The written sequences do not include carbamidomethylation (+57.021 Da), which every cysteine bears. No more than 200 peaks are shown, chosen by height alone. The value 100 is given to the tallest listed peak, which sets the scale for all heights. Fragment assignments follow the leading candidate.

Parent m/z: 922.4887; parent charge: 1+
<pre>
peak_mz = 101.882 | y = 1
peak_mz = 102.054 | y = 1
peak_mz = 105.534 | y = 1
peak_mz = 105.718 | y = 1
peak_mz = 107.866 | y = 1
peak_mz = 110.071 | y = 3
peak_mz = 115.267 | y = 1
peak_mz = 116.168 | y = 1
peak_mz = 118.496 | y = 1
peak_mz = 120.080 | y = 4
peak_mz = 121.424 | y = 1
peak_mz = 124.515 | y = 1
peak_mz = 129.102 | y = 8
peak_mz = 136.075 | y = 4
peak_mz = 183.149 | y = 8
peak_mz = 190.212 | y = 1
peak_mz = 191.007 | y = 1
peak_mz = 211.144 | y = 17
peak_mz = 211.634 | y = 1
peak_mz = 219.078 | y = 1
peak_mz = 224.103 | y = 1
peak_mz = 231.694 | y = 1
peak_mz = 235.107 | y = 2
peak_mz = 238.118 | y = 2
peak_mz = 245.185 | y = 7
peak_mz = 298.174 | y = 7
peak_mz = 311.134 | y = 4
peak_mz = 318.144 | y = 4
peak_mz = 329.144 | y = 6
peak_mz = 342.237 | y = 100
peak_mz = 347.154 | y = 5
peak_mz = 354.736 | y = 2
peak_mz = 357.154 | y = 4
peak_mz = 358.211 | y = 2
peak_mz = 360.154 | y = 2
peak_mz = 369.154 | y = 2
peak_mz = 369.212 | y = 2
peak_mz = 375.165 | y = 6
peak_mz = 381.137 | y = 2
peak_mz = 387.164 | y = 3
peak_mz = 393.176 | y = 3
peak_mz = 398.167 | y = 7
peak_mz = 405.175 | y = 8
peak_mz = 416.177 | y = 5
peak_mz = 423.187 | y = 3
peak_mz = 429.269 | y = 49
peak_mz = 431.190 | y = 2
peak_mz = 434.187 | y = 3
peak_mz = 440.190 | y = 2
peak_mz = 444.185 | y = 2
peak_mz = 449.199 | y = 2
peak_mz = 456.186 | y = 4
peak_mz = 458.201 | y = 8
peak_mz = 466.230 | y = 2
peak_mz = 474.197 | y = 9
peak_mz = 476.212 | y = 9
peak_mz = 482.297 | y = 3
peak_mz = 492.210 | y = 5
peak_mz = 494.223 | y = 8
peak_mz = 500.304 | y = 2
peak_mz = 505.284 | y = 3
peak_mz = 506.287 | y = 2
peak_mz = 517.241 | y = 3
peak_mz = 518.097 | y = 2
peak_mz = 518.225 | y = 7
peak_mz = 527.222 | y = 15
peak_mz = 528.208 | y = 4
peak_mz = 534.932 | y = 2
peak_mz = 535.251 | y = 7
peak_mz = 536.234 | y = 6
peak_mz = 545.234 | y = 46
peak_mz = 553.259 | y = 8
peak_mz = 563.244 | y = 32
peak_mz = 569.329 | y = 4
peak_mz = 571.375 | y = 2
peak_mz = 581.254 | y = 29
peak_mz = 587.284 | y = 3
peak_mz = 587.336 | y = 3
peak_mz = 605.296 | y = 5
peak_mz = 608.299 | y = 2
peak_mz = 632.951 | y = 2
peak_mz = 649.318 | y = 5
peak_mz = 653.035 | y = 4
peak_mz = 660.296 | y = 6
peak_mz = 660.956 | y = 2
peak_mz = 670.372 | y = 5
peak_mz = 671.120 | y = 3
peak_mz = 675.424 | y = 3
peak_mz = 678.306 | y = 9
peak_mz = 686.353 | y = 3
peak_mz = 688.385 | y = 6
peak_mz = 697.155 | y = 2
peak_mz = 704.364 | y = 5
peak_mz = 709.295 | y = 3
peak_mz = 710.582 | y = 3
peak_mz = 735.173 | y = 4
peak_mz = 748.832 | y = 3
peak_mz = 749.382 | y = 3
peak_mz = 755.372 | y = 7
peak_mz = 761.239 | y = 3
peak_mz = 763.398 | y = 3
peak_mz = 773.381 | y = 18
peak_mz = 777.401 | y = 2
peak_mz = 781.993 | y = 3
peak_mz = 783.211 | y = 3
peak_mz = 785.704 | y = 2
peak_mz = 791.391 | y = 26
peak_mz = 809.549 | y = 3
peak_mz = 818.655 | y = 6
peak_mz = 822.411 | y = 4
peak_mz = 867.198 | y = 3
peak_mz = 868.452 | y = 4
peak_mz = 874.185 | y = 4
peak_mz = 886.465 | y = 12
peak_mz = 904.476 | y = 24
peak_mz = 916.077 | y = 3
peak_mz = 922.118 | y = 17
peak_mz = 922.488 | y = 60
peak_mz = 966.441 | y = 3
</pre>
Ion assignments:
m/z 245.185: y(2) +LL
m/z 342.237: y(3) +P
m/z 429.269: y(4) +S
m/z 500.304: y(5) +A
m/z 587.336: y(6) +S
m/z 688.385: y(7) +T
m/z 235.107: b(2) +FS
m/z 423.187: b(4) +TS
m/z 494.223: b(5) +A
m/z 581.254: b(6) +S
m/z 678.306: b(7) +P
m/z 791.391: b(8) +L
m/z 482.297: y(5)-H2O
m/z 569.329: y(6)-H2O
m/z 670.372: y(7)-H2O
m/z 405.175: b(4)-H2O
m/z 476.212: b(5)-H2O
m/z 563.244: b(6)-H2O
m/z 660.296: b(7)-H2O
m/z 773.381: b(8)-H2O
m/z 466.230: a(5)
m/z 553.259: a(6)
m/z 763.398: a(8)
m/z 904.476: p-H2O
m/z 922.488: p
m/z 183.149: int PL-CO
m/z 211.144: int PL
m/z 298.174: int SPL
m/z 347.154: int STSA
m/z 369.212: int ASPL
m/z 120.080: F immonium
Interpretation: FSTSASPLL (high, 99%)
PTMs: none
Calculated monoisotopic mass: 921.4807 Da
Intensity explained: 57%
Cleavages seen: 7 of 8
From protein: Exportin-1 (XPO1, O14980)
Position in protein: 386-394
Measured neutral mass: 921.481 Da
Order not fixed by the main ion series: F1-S2

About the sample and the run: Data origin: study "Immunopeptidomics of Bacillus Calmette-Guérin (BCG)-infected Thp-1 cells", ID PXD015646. The study looks for mycobacterial peptides presented by HLA molecules on THP-1 macrophages infected with BCG, to find new tuberculosis vaccine antigens. HLA class I (W6/32) peptides were eluted from infected cells under several conditions (live or heat-killed BCG, with or without IFN-gamma plus anti-IL10, harvested at 1 or 7 days). Each sample was split into two HPLC fraction pools. Conditions of this sample: organism: Homo sapiens infected with Mycobacterium bovis BCG; strain: THP-1; material: macrophage-like cells (PMA-differentiated); treatment: infection with BCG-GFP; extract: HLA class I-bound peptides (W6/32 immunoprecipitation); fraction: pooled even HPLC fractions. The spectra come from peptides that were not subjected to protease digestion. Spectrometer: Orbitrap Fusion Lumos.